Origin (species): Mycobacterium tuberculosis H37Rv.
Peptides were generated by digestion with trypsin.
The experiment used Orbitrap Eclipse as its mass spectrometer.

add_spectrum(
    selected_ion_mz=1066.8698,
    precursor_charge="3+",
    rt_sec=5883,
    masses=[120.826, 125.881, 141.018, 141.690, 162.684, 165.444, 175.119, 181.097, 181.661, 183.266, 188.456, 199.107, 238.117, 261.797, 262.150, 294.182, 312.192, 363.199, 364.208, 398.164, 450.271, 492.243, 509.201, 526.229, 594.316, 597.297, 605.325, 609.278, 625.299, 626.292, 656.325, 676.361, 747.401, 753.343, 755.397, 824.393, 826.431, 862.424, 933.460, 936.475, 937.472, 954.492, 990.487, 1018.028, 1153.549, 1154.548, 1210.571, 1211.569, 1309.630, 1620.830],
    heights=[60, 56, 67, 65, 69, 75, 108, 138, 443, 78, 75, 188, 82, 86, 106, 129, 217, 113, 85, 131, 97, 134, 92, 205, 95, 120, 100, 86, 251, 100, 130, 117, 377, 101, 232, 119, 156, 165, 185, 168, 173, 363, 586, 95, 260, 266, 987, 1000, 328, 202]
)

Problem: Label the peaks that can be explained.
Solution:
y1: 175.119
int. PT-H2O: 181.097
int. PT: 199.107
y2: 262.150
int. PTL-H2O: 294.182
int. PTL: 312.192
y3: 363.199
int. PNGE: 398.164
y4: 492.243
int. PNGEGA: 526.229
y5: 605.325
b7: 656.325
y6: 676.361
y7: 747.401
b8: 755.397
b9: 826.431
y8: 862.424
y9: 933.460
b10-H2O: 936.475
b10-NH3: 937.472
b10: 954.492
y10: 990.487
y11: 1153.549
y11 iso1: 1154.548
y12: 1210.571
y12 iso1: 1211.569
y13: 1309.630
y16: 1620.830

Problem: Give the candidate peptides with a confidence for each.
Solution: IDTGPTAVAQPNGEGAVPTLVGYGADAAIETSR
Confidence: 99%

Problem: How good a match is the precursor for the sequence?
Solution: Against the calculated m/z of 1066.8686, the error is +1.1 ppm.

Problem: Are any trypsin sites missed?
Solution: No missed cleavages.

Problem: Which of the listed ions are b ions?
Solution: b7, b8, b9 and b10.

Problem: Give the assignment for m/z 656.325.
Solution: At m/z 656.325: b7, corresponding to the first 7 residues (IDTGPTA), charge 1+.